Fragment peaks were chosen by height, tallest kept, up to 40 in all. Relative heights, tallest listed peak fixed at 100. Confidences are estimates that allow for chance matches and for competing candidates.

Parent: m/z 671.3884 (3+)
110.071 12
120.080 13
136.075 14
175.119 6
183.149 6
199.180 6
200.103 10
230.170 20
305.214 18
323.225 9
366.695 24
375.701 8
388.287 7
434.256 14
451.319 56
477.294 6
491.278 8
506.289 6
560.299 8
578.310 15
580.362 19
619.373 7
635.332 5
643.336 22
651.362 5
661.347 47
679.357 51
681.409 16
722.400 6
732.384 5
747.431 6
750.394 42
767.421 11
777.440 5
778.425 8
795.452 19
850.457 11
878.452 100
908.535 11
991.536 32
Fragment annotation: 200.103 is internal AQ, 305.214 is tag ion, 434.256 is b(1), 451.319 is y(1), 491.278 is b(2), 560.299 is b(3)-H2O, 578.310 is b(3), 580.362 is y(2), 651.362 is a(4), 661.347 is b(4)-H2O, 679.357 is b(4), 681.409 is y(3), 722.400 is a(5), 732.384 is b(5)-H2O, 750.394 is b(5), 777.440 is y(4)-H2O, 778.425 is y(4)-NH3, 795.452 is y(4), 850.457 is a(6), 878.452 is b(6), 908.535 is y(5), 991.536 is b(7)
ID: [+304.2071]-EGSTAQLIINTEK[+304.2071] (99%)
Modified residues: a TMTpro tag on the N-terminus and a TMTpro tag on K13
Elemental formula: C75[13C]14H152N18[15N]4O29
Share of listed intensity explained: 73%
Cleavages seen: 12 of 12
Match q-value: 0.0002
Precursor neutral mass: 2011.143 Da
Stretches of unproven order: none

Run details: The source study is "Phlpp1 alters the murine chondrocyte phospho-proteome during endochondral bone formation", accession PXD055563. The sample was obtained from Mus musculus. Experimental condition: material: chondrocytes; extract: total protein (unenriched); fraction: 03. Digestion protease: trypsin. Spectra were acquired on Orbitrap Fusion Lumos.